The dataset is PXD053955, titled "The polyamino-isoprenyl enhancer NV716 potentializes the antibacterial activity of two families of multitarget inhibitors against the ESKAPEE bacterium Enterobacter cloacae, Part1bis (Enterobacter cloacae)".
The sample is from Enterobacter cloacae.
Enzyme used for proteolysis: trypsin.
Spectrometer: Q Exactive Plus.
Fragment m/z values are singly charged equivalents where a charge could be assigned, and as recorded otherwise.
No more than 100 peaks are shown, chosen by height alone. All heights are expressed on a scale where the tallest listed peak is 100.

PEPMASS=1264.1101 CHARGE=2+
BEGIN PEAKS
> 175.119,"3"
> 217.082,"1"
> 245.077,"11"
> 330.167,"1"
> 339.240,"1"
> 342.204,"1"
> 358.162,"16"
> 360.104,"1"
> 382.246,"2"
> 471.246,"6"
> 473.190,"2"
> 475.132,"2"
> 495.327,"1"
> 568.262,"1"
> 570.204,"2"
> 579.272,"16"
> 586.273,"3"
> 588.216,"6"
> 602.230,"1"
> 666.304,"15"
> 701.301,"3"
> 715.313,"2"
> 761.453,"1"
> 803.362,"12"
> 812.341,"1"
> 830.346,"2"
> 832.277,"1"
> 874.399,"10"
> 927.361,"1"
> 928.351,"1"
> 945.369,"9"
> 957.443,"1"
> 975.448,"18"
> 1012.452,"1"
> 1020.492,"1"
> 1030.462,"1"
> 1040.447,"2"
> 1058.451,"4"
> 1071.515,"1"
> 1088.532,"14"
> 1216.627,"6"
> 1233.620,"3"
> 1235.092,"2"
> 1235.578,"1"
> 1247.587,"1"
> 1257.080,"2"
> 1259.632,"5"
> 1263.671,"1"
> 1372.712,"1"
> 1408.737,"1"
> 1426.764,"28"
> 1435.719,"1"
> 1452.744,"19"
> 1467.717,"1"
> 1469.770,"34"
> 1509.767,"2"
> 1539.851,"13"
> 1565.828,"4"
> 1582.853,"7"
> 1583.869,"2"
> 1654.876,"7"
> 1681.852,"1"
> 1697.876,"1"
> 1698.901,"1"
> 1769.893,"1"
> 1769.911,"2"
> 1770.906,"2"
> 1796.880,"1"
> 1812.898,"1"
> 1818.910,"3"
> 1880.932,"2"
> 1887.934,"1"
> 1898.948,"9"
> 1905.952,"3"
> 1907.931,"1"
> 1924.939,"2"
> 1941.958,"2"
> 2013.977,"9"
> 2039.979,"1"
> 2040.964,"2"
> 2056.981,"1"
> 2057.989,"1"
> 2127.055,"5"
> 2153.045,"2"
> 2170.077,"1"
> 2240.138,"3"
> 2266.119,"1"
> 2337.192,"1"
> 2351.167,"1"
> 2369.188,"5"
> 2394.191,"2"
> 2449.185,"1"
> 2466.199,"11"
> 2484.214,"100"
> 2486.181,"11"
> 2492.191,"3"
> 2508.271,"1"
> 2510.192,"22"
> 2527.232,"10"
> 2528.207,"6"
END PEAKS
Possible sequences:
1. DEIIDEDDLPIK[Carbamyl]LTAHSPC[Carbamidomethyl]FR	probable, 90%
Modified residues: carbamylation on K12 and carbamidomethylation on C19
Formula: C109H171N29O38S
Error: -0.2 ppm
Share of listed intensity explained: 46%
Marked peaks: 175.119 = y1 | 217.082 = a2 | 245.077 = b2 | 330.167 = a3 | 342.204 = internal IID | 358.162 = b3 | 360.104 = internal DED | 382.246 = internal PIK[Carbamyl] | 471.246 = b4 | 473.190 = internal IDED | 475.132 = internal DEDD | 495.327 = internal LPIK[Carbamyl] | 568.262 = b5-H2O | 579.272 = y4 | 586.273 = b5 | 666.304 = y5 | 715.313 = b6 | 803.362 = y6 | 830.346 = b7 | 874.399 = y7 | 927.361 = b8-H2O | 945.369 = b8 | 957.443 = y8-H2O | 975.448 = y8 | 1030.462 = a9 | 1040.447 = b9-H2O | 1058.451 = b9 | 1071.515 = y9-NH3 | 1088.532 = y9 | 1259.632 = y10 | 1372.712 = y11 | 1452.744 = y12-NH3 | 1469.770 = y12 | 1565.828 = y13-NH3 | 1582.853 = y13 | 1583.869 = y13 isotope | 1697.876 = y14 | 1812.898 = y15 | 1924.939 = y16-NH3 | 1941.958 = y16 | 2056.981 = y17 | 2057.989 = y17 isotope | 2153.045 = y18-NH3 | 2170.077 = y18 | 2266.119 = y19-NH3 | 2394.191 = y20-H2O | 2527.232 = prec